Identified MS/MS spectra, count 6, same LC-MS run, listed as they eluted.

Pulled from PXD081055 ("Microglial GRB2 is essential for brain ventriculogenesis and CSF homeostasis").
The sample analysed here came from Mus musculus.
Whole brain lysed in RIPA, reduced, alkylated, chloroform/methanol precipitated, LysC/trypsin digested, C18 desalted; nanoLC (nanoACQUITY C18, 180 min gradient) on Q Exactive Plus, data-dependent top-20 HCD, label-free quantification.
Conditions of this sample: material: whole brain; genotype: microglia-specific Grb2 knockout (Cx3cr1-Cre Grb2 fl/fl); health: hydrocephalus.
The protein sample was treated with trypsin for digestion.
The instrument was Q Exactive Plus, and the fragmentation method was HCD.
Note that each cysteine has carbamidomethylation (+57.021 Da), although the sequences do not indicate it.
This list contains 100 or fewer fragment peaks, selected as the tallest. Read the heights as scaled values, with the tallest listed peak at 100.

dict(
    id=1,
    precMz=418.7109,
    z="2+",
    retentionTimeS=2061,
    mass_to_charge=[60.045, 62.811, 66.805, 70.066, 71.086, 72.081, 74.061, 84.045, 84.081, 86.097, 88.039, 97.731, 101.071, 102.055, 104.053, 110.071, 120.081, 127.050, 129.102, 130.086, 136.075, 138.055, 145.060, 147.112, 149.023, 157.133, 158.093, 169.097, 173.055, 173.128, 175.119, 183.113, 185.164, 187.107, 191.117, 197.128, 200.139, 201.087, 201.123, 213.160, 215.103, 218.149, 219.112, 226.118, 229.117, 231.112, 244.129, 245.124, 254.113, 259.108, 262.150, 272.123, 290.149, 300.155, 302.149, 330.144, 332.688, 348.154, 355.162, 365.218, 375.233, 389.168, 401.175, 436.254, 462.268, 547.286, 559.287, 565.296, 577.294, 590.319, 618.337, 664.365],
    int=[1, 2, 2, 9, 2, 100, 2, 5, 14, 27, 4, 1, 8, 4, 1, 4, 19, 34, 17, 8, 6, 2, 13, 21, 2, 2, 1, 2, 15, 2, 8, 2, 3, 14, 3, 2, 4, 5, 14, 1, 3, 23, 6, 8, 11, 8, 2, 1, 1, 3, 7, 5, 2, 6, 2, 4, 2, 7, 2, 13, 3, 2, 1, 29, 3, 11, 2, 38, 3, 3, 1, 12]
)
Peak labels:
| m/z | ion |
|---|---|
| 72.081 | imm. V |
| 84.045 | imm. E-H2O |
| 84.081 | imm. K-NH3 |
| 88.039 | imm. D |
| 102.055 | imm. E |
| 120.081 | imm. F |
| 129.102 | y1-H2O |
| 130.086 | y1-NH3 |
| 145.060 | a2 |
| 147.112 | y1 |
| 173.055 | b2 |
| 187.107 | int. DV-CO |
| 191.117 | int. AF-CO |
| 200.139 | y2-H2O |
| 201.087 | int. EA |
| 201.123 | y2-NH3 |
| 215.103 | int. DV |
| 218.149 | y2 |
| 219.112 | int. AF |
| 229.117 | int. VE |
| 244.129 | a3 |
| 254.113 | b3-H2O |
| 272.123 | b3 |
| 290.149 | int. AFA |
| 300.155 | int. VEA |
| 330.144 | int. EAF-H2O |
| 332.688 | y6^2 |
| 348.154 | int. EAF |
| 365.218 | y3 |
| 436.254 | y4 |
| 547.286 | y5-H2O |
| 565.296 | y5 |
| 664.365 | y6 |
Proposed sequence: GDVEAFAK (firm, 99%)
Elemental formula: C37H57N9O13
Theoretical neutral mass: 835.4076 Da
Residues whose order the peaks leave open: G1-D2

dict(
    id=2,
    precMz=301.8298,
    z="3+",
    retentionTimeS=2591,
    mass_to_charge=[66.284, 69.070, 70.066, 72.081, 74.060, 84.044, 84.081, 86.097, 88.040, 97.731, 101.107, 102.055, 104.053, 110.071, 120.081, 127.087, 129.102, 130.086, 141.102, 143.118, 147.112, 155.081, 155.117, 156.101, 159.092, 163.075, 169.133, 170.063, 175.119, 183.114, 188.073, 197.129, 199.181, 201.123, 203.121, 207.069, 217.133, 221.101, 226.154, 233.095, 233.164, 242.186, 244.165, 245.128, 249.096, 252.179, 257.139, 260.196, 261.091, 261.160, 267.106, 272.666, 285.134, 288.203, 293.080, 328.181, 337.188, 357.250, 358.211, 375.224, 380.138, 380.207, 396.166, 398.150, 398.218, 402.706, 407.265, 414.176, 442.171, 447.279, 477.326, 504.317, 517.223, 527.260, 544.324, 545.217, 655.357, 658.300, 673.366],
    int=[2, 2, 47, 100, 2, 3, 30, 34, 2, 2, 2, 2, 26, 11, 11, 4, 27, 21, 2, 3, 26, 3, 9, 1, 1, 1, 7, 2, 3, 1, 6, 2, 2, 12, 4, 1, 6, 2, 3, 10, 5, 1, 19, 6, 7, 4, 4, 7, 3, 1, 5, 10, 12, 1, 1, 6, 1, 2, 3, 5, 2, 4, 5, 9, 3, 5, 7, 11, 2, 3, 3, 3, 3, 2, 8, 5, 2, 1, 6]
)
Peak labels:
| m/z | ion |
|---|---|
| 72.081 | imm. V |
| 74.060 | y1^2 |
| 84.044 | imm. E-H2O |
| 84.081 | imm. K-NH3 |
| 86.097 | imm. L/I |
| 101.107 | imm. K |
| 102.055 | imm. E |
| 104.053 | imm. M |
| 110.071 | imm. H |
| 120.081 | imm. F |
| 129.102 | y1-H2O |
| 130.086 | y1-NH3 |
| 147.112 | y1 |
| 203.121 | a2 |
| 233.095 | int. ME-CO |
| 233.164 | int. FI-CO |
| 242.186 | y2-H2O |
| 249.096 | int. EH-H2O |
| 257.139 | int. HF-CO |
| 260.196 | y2 |
| 261.091 | int. ME |
| 261.160 | int. FI |
| 267.106 | int. EH |
| 272.666 | y4^2 |
| 285.134 | int. HF |
| 328.181 | y5-H2O^2 |
| 337.188 | y5^2 |
| 380.138 | int. MEH-H2O |
| 396.166 | int. EHF-H2O |
| 398.150 | int. MEH |
| 398.218 | int. HFI |
| 402.706 | y6^2 |
| 407.265 | y3 |
| 414.176 | int. EHF |
| 527.260 | int. EHFI |
| 544.324 | y4 |
| 545.217 | int. MEHF |
| 655.357 | y5-H2O |
| 673.366 | y5 |
Proposed sequence: VMEHFIK (firm, 99%)
Elemental formula: C42H66N10O10S
Theoretical neutral mass: 902.4684 Da
Residues whose order the peaks leave open: none

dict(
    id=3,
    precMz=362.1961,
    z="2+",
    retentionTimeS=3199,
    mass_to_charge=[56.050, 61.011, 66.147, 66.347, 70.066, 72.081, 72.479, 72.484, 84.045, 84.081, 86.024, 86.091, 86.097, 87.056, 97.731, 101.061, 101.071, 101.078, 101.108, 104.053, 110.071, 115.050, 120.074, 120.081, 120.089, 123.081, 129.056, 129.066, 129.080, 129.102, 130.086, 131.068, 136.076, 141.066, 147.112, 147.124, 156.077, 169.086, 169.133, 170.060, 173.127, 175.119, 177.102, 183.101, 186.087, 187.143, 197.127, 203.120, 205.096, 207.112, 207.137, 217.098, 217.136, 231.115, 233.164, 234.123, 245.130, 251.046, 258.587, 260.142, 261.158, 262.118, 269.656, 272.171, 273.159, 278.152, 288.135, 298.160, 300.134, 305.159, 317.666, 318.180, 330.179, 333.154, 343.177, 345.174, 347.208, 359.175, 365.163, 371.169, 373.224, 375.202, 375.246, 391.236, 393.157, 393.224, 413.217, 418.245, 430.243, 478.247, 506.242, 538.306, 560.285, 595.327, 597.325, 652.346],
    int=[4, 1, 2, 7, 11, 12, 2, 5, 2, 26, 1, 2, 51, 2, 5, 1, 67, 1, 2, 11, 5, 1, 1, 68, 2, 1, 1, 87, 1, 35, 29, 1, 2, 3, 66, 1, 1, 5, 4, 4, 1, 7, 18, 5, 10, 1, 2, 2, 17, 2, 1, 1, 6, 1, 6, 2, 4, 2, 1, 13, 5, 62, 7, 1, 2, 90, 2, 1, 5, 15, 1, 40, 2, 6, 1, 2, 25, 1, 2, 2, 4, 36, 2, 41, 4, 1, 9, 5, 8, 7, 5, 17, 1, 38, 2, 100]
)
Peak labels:
| m/z | ion |
|---|---|
| 84.081 | imm. K-NH3 |
| 86.097 | imm. L/I |
| 87.056 | int. GG-CO |
| 101.071 | a2 |
| 101.108 | imm. K |
| 104.053 | imm. M |
| 115.050 | int. GG |
| 120.081 | imm. F |
| 129.066 | b2 |
| 129.102 | y1-H2O |
| 130.086 | y1-NH3 |
| 147.112 | y1 |
| 177.102 | int. GF-CO |
| 186.087 | b3 |
| 205.096 | int. GF |
| 217.136 | int. LM-CO |
| 233.164 | int. FL-CO |
| 245.130 | int. LM |
| 260.142 | y2-H2O |
| 261.158 | int. FL |
| 262.118 | int. GGF |
| 269.656 | y4^2 |
| 278.152 | y2 |
| 305.159 | a4 |
| 318.180 | int. GFL |
| 333.154 | b4 |
| 373.224 | y3-H2O |
| 375.202 | int. GGFL |
| 391.236 | y3 |
| 538.306 | y4 |
| 595.327 | y5 |
| 652.346 | y6 |
Proposed sequence: AGGFLMK (firm, 99%)
Elemental formula: C33H54N8O8S
Theoretical neutral mass: 722.3785 Da
Residues whose order the peaks leave open: none

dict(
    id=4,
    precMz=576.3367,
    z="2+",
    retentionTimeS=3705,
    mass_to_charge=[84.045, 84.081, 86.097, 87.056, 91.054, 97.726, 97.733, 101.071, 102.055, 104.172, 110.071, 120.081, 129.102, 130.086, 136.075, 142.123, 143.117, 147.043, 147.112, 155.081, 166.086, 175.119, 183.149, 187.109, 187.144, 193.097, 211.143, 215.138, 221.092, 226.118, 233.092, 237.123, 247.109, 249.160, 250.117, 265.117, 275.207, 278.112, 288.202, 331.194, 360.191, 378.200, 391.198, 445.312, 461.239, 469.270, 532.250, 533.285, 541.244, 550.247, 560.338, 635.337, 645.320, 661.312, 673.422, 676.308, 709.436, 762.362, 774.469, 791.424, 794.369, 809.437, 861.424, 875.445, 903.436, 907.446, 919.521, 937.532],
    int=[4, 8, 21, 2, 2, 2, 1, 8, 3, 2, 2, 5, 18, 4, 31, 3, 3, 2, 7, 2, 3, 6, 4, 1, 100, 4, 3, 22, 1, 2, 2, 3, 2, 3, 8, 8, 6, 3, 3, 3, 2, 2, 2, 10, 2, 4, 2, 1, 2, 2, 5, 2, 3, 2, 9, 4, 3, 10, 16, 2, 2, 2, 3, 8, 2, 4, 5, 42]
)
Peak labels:
| m/z | ion |
|---|---|
| 84.081 | imm. K-NH3 |
| 86.097 | imm. L/I |
| 129.102 | y1-H2O |
| 130.086 | y1-NH3 |
| 136.075 | imm. Y |
| 147.112 | y1 |
| 187.144 | a2 |
| 215.138 | b2 |
| 237.123 | int. YT-CO |
| 247.109 | int. YT-H2O |
| 265.117 | int. YT |
| 275.207 | y2 |
| 360.191 | b3-H2O |
| 378.200 | b3 |
| 445.312 | y4 |
| 461.239 | b4-H2O |
| 469.270 | y8^2 |
| 560.338 | y5 |
| 673.422 | y6 |
| 774.469 | y7 |
| 919.521 | y8-H2O |
| 937.532 | y8 |
Proposed sequence: TIYTIDGLKK (firm, 99%)
Elemental formula: C53H90N12O16
Theoretical neutral mass: 1150.6598 Da
Residues whose order the peaks leave open: T1-I2, G7-L8
Probable co-eluting peptide: NYITEDELR, 2+, precursor 576.78. Ions: y1 175.119, b2 278.112, y2 288.202, b3 391.198, y5 661.312, y6 762.362, y7 875.445

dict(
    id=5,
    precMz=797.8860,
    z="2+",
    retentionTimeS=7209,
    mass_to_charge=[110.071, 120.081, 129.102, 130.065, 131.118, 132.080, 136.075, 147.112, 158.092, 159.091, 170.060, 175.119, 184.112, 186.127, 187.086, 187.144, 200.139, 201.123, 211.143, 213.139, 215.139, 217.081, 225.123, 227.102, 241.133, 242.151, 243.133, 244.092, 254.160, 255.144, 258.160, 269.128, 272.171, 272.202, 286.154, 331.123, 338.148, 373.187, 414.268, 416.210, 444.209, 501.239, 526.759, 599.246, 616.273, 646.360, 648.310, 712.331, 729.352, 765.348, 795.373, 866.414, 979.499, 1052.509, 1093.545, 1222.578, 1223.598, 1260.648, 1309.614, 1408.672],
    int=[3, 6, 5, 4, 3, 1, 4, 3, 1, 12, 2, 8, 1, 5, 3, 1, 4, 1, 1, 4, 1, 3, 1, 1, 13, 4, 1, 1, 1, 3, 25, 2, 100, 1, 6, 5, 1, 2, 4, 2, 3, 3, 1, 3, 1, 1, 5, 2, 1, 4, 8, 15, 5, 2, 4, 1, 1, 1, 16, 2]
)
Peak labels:
| m/z | ion |
|---|---|
| 120.081 | imm. F |
| 158.092 | y1-NH3 |
| 159.091 | imm. W |
| 175.119 | y1 |
| 217.081 | int. SE |
| 244.092 | int. EN |
| 254.160 | y2-H2O |
| 255.144 | y2-NH3 |
| 258.160 | a2 |
| 272.171 | y2 |
| 286.154 | b2 |
| 331.123 | int. SEN |
| 373.187 | b3 |
| 444.209 | int. SENI |
| 501.239 | y5 |
| 599.246 | b5-NH3 |
| 616.273 | b5 |
| 648.310 | y6 |
| 712.331 | b6-NH3 |
| 729.352 | b6 |
| 795.373 | y7 |
| 866.414 | y8 |
| 979.499 | y9 |
| 1093.545 | y10 |
| 1222.578 | y11 |
| 1309.614 | y12 |
| 1408.672 | y13 |
Proposed sequence: WVSENIAFFGGDPR (firm, 99%)
Elemental formula: C74H103N19O21
Theoretical neutral mass: 1593.7576 Da
Residues whose order the peaks leave open: G10-D12

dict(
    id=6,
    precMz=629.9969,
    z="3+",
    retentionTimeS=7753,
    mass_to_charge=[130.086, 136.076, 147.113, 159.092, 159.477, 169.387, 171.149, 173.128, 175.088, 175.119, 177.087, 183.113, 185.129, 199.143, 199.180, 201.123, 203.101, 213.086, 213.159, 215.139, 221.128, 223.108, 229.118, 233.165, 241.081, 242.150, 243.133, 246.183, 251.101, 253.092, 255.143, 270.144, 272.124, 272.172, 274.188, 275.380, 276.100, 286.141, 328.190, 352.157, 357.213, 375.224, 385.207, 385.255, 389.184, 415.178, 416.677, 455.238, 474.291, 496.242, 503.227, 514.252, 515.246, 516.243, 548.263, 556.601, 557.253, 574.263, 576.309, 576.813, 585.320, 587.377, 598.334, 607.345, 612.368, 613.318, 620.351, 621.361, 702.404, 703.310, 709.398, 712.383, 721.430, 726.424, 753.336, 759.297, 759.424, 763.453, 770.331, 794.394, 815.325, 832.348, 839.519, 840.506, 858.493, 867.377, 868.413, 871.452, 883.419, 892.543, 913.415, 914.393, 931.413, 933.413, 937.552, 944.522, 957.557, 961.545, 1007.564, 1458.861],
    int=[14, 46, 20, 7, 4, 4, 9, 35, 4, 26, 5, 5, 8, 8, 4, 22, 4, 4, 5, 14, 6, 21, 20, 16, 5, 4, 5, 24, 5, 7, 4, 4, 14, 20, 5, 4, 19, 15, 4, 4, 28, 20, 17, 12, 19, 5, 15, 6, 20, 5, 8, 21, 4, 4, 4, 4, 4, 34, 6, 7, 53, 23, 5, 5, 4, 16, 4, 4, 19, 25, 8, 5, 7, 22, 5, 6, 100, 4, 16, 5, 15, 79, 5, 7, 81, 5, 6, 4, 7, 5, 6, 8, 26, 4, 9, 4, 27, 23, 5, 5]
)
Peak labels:
| m/z | ion |
|---|---|
| 130.086 | y1-NH3 |
| 147.113 | y1 |
| 171.149 | int. VV-CO |
| 199.143 | int. VV |
| 201.123 | int. EV-CO |
| 213.159 | int. LV |
| 229.118 | int. EV |
| 242.150 | int. QI |
| 246.183 | y2 |
| 272.124 | int. VGD |
| 276.100 | b2 |
| 286.141 | int. GDL |
| 357.213 | y3-H2O |
| 375.224 | y3 |
| 385.207 | int. VGDL |
| 389.184 | b3 |
| 474.291 | y4 |
| 503.227 | b4 |
| 574.263 | b5 |
| 587.377 | y5 |
| 702.404 | y6 |
| 703.310 | b6 |
| 759.424 | y7 |
| 815.325 | b7-NH3 |
| 832.348 | b7 |
| 858.493 | y8 |
| 913.415 | b8-H2O |
| 914.393 | b8-NH3 |
| 931.413 | b8 |
| 957.557 | y9 |
Proposed sequence: M(ox)QINAEEVVVGDLVEVK (firm, 99%)
Elemental formula: C81H138N20O29S
Theoretical neutral mass: 1886.9659 Da
Residues whose order the peaks leave open: M1-Q2
Probable co-eluting peptide: DHTTLSDIYLNNIIPR, 3+, precursor 629.00. Ions: y1 175.119, b2 253.092, y2 272.172, y3 385.255, y6 726.424, b7 770.331, b8 883.419